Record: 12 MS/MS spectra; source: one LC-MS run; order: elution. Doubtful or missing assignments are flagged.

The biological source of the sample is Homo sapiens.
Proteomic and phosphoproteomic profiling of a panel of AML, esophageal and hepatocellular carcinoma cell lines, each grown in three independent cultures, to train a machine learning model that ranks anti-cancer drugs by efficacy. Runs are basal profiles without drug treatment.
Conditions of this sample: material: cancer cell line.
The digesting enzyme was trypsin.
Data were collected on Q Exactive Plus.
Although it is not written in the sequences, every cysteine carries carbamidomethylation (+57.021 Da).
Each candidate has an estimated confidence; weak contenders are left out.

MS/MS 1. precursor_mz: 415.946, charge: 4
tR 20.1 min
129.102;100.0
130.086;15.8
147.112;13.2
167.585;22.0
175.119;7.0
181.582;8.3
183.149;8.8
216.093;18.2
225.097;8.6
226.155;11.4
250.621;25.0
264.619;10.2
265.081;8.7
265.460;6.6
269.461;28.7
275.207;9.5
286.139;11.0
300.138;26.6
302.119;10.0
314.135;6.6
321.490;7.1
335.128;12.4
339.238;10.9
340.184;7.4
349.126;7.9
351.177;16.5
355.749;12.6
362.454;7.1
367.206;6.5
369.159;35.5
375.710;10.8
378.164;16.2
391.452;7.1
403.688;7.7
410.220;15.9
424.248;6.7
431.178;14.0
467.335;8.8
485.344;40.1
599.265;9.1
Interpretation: HSHS(+79.97)PASS(+79.97)PKPLKK
Chance of being right: 70%
Could also be: HSHS(+79.97)PAS(+79.97)SPKPLKK (confidence 25%)
Precursor neutral mass: 1659.755 Da
Assignments for the leading candidate: y1-H2O (129.102) | y1-NH3 (130.086) | y1 (147.112) | b3++ (181.582) | b4-H3PO4++ (216.093) | b2 (225.097) | b5-H3PO4++ (264.619) | b4++ (265.081) | y2 (275.207) | b6-H3PO4++ (300.138) | internal-KPL (339.238) | b6++ (349.126) | y6++ (355.749) | prec-H3PO4++++ (391.452) | b4-H3PO4 (431.178) | y4-H2O (467.335) | y4 (485.344) | b6-H3PO4 (599.265)

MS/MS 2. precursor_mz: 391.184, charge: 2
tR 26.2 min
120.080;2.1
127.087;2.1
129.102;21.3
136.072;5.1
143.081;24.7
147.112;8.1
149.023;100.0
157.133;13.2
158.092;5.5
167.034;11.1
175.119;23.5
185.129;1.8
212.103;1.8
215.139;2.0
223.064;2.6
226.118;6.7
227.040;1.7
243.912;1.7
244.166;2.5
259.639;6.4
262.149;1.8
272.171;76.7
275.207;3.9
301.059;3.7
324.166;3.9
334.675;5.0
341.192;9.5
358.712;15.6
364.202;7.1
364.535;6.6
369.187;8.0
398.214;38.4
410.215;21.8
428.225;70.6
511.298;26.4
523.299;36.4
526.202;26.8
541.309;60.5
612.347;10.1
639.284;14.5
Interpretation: AALSS(+79.97)PR
Chance of being right: 95%
Could also be: -
Intensity explained: 49%; Precursor neutral mass: 780.353 Da; Order not shown by the fragments: S4-S5
Assignments: b2 (143.081) | internal-AL-CO (157.133) | y1-NH3 (158.092) | y1 (175.119) | internal-AL (185.129) | y2 (272.171) | y3-H3PO4 (341.192) | y4-H3PO4 (428.225) | y4 (526.202) | y5-H3PO4 (541.309) | y6-H3PO4 (612.347) | y5 (639.284)

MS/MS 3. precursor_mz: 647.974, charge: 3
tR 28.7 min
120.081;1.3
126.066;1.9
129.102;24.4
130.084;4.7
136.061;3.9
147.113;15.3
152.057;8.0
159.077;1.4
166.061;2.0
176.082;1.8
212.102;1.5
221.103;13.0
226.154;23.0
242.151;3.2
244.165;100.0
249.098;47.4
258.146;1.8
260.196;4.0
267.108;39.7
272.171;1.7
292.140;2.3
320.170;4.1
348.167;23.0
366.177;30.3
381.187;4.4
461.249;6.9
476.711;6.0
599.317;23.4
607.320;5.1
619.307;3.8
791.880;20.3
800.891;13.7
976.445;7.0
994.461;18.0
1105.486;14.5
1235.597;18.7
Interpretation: EHVLQSSLS(+79.97)QEHKDPK
Chance of being right: 30%
Could also be: EHVLQSS(+79.97)LSQEHKDPK (confidence 30%); EHVLQS(+79.97)SLSQEHKDPK (confidence 25%)
Precursor neutral mass: 1940.900 Da
Assignments for the leading candidate: y1-H2O (129.102) | y1-NH3 (130.084) | y1 (147.113) | y2-H2O (226.154) | internal-LQ (242.151) | y2 (244.165) | b2-H2O (249.098) | b2 (267.108) | b3-H2O (348.167) | b3 (366.177) | internal-HKD (381.187) | b4-H2O (461.249) | b5 (607.320) | y11-H3PO4++ (619.307) | b14-H3PO4++ (800.891)

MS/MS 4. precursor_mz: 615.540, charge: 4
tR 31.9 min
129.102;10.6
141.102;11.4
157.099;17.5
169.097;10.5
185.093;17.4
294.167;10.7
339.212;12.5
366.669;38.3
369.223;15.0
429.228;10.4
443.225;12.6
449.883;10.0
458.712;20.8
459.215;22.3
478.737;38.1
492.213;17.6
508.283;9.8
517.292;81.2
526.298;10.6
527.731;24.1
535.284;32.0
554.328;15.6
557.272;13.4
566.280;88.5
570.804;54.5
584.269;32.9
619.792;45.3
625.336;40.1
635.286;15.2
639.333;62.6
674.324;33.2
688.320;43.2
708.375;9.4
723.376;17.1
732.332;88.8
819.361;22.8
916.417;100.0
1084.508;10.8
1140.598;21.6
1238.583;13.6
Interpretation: RHS(+79.97)ASNLHALAHPAPSPGSCSPK
Chance of being right: 50%
Could also be: RHSAS(+79.97)NLHALAHPAPSPGSCSPK (confidence 40%)
Precursor neutral mass: 2458.131 Da
Assignments for the leading candidate: y1-H2O (129.102) | internal-PA-CO (141.102) | y3-H2O++ (157.099) | internal-PA (169.097) | internal-PS (185.093) | b2 (294.167) | y7++ (366.669) | b8-H3PO4++ (443.225) | y9++ (458.712) | b12+++ (459.215) | b8++ (492.213) | b9++ (527.731) | b10-H3PO4++ (535.284) | b11-H3PO4++ (570.804) | b10++ (584.269) | b11++ (619.792) | y6 (635.286) | b12-H3PO4++ (639.333) | b12++ (688.320) | b14-H3PO4++ (723.376) | y7 (732.332) | y8 (819.361) | y9 (916.417) | y11 (1084.508) | b11-H3PO4 (1140.598) | b11 (1238.583)

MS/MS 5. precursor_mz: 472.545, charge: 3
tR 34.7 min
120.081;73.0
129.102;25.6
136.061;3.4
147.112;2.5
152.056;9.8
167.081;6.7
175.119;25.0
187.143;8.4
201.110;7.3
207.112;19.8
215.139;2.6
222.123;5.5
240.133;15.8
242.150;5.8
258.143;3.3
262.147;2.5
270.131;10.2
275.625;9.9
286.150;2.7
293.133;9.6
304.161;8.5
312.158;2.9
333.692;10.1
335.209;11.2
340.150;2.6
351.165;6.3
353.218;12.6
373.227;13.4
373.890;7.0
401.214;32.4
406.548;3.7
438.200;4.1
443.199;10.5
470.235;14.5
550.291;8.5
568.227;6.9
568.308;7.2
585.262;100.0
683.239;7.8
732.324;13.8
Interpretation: EKLQSFDS(+79.97)PER
Chance of being right: 99%
Could also be: -
Intensity explained: 64%; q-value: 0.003; Precursor neutral mass: 1414.613 Da; Order not shown by the fragments: E1-K2, L3-F6, D7-S8
Assignments: immonium F (120.081) | y1 (175.119) | y3++ (201.110) | b2-H2O (240.133) | internal-LQ (242.150) | b2 (258.143) | y2-H2O (286.150) | y5-H3PO4++ (293.133) | y2 (304.161) | b3-H2O (353.218) | y3 (401.214) | y4-H3PO4 (470.235) | b5-H2O (568.308) | y5-H3PO4 (585.262) | y5 (683.239) | y6-H3PO4 (732.324)

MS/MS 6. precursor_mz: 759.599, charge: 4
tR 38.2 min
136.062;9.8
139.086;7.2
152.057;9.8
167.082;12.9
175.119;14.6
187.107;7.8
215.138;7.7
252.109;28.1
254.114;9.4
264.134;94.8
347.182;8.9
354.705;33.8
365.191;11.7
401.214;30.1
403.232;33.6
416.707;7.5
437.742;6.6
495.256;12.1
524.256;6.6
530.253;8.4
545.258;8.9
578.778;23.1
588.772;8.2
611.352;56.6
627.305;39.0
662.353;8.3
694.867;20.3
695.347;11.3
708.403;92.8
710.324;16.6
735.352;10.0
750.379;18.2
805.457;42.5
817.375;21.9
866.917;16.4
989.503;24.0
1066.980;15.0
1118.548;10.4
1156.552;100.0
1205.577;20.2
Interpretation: HNIAGTTHSGAEKDVDVSEDS(+79.97)PPPLPER
Chance of being right: 99%
Could also be: -
Intensity explained: 57%; Precursor neutral mass: 3034.367 Da; Order not shown by the fragments: H1-N2, A4-T7, S9-A11, K13-D16, S18-S21, P24-L25, P26-E27
Assignments: y1 (175.119) | internal-VS (187.107) | b2 (252.109) | b3-H2O (347.182) | y6++ (354.705) | b3 (365.191) | y3 (401.214) | y7++ (403.232) | b8++ (416.707) | y8-H3PO4++ (437.742) | y9-H3PO4++ (495.256) | b11++ (524.256) | b16+++ (545.258) | b12++ (588.772) | y5 (611.352) | b7 (695.347) | y6 (708.403) | y7 (805.457) | b16++ (817.375) | b17++ (866.917) | y9-H3PO4 (989.503) | b21-H3PO4++ (1066.980) | y10-H3PO4 (1118.548) | y11-H3PO4 (1205.577)

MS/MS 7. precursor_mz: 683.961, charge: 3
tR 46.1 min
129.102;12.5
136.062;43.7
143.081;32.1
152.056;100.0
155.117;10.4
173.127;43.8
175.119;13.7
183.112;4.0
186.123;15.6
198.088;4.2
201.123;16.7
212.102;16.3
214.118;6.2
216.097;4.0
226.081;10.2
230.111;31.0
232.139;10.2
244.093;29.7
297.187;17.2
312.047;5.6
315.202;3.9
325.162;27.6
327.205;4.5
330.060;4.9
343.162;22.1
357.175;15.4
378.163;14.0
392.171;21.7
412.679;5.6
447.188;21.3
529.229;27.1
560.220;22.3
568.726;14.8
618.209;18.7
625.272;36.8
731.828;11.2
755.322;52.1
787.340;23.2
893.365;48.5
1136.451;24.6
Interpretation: AASIENVLQDSS(+79.97)PEHCGR
Chance of being right: 80%
Could also be: AASIENVLQDS(+79.97)SPEHCGR (confidence 10%)
Precursor neutral mass: 2048.861 Da
Assignments for the leading candidate: b2 (143.081) | y1 (175.119) | b3-H2O (212.102) | b3 (230.111) | y2 (232.139) | internal-ENV (343.162) | internal-IEN (357.175) | y6++ (378.163) | y3 (392.171) | y7-H3PO4++ (412.679) | y4 (529.229) | y10-NH3++ (618.209) | y6 (755.322)

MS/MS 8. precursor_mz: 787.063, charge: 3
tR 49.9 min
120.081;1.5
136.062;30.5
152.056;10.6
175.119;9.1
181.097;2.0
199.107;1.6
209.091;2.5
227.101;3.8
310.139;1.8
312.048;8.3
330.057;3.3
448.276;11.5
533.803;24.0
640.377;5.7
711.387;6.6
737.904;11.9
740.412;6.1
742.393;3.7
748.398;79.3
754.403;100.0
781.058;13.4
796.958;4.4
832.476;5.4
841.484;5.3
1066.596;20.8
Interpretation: ENS(+79.97)REALAEAALESPRPALVR
Chance of being right: 90%
Could also be: -
Intensity explained: 42%; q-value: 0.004; Precursor neutral mass: 2358.167 Da; Order not shown by the fragments: E1-E5, A8-E9, A10-E13, S14-V20
Assignments: y1 (175.119) | y8++ (448.276) | y12++ (640.377) | y14++ (740.412) | prec-H3PO4+++ (754.403) | prec-H2O+++ (781.058) | y15++ (796.958) | y16++ (832.476)

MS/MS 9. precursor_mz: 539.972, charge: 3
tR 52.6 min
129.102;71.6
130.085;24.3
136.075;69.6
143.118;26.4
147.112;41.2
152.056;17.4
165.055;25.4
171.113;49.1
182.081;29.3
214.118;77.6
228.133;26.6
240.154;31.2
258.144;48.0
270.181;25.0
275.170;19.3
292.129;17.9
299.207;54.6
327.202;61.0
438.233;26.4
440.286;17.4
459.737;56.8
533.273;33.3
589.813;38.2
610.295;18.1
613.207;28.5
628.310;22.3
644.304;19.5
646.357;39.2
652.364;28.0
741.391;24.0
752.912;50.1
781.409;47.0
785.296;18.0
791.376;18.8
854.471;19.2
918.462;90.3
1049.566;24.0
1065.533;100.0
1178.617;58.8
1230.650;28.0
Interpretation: IINVLAAVKS(+79.97)VGEPK
Chance of being right: 90%
Could also be: -
Intensity explained: 36%; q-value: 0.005; Precursor neutral mass: 1616.894 Da; Order not shown by the fragments: I2-V4, A6-P14
Assignments: y1-H2O (129.102) | y1-NH3 (130.085) | y1 (147.112) | internal-AVK (299.207) | internal-INV (327.202) | b4 (440.286) | y10++ (533.273) | y11++ (589.813) | y14++ (752.912) | y10 (1065.533) | y11 (1178.617)

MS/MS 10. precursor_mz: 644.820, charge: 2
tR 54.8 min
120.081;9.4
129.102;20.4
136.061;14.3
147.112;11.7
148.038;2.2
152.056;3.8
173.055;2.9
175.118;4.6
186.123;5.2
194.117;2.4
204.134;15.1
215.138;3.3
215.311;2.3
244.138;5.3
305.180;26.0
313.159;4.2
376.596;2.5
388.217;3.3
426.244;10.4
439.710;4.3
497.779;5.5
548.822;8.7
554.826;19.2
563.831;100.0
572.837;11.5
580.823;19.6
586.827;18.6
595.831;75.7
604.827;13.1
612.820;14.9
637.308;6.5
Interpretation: RSS(+79.97)LLSLM(+15.99)TGK
Chance of being right: 85%
Could also be: RS(+79.97)SLLSLM(+15.99)TGK (confidence 10%)
Intensity explained: 44%; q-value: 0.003; Precursor neutral mass: 1287.625 Da; Order not shown by the fragments: R1-S2, S3-L5, S6-M8
Assignments for the leading candidate: y1-H2O (129.102) | y1 (147.112) | y2-H2O (186.123) | y2 (204.134) | b2 (244.138) | y3 (305.180) | b3-H3PO4 (313.159) | y4-CH4SO (388.217) | b4-H3PO4 (426.244) | prec-H3PO4++ (595.831) | prec-CH4SO++ (612.820) | b5 (637.308)

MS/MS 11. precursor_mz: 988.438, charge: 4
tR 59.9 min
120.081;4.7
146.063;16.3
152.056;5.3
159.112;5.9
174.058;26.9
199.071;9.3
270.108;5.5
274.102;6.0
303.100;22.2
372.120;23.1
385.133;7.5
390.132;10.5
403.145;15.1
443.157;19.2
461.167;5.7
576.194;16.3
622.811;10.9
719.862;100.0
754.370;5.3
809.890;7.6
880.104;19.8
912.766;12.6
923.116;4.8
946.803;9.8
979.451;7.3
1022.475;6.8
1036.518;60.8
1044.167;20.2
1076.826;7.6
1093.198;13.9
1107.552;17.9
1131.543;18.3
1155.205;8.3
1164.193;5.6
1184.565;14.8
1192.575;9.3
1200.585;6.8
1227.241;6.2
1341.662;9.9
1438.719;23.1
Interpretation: (+42.01)-MESADFYEAEPRPPMSSHLQS(+79.97)PPHAPSSAAFGFPR
Chance of being right: 85%
Could also be: -
Intensity explained: 71%; Precursor neutral mass: 3949.723 Da; Order not shown by the fragments: A9-E10, P11-S21, P26-R35
Assignments: immonium F (120.081) | a1 (146.063) | b1 (174.058) | internal-SAD (274.102) | b2 (303.100) | b3-H2O (372.120) | b3 (390.132) | internal-ESAD (403.145) | b4-H2O (443.157) | b4 (461.167) | b5 (576.194) | y12++ (622.811) | y14++ (719.862) | y15-H3PO4++ (754.370) | y25+++ (912.766) | y27+++ (979.451) | y28+++ (1022.475) | y10 (1036.518) | y29+++ (1076.826) | y11 (1107.552) | y31+++ (1164.193) | y13 (1341.662) | y14 (1438.719)

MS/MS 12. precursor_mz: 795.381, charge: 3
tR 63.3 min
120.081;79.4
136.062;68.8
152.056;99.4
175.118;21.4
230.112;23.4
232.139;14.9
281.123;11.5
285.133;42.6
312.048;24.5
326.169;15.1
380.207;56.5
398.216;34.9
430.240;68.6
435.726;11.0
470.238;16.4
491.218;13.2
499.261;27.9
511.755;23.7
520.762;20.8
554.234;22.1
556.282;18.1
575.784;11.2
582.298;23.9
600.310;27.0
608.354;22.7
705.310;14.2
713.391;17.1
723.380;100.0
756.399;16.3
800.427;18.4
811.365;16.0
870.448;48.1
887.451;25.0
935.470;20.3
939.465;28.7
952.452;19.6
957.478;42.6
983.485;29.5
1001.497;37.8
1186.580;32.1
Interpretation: HFLPLDFSTQVNSSLTS(+79.97)PTGR
Chance of being right: 98%
Could also be: -
Intensity explained: 67%; Precursor neutral mass: 2383.121 Da; Order not shown by the fragments: H1-F2, P4-L5, T9-Q10, V11-S14, L15-S17, P18-T19
Assignments: immonium F (120.081) | y1 (175.118) | internal-TQ (230.112) | y2 (232.139) | b2 (285.133) | internal-PLD (326.169) | b3-H2O (380.207) | b3 (398.216) | y4 (430.240) | b7++ (435.726) | b8-H2O++ (470.238) | y5-H3PO4 (499.261) | b9-H2O++ (520.762) | y6-H3PO4 (600.310) | b5 (608.354) | y7-H3PO4 (713.391) | b6 (723.380) | y8-H3PO4 (800.427) | y7 (811.365) | b7 (870.448) | y9-H3PO4 (887.451) | b8-H2O (939.465) | b8 (957.478) | y10-H3PO4 (1001.497) | b10 (1186.580)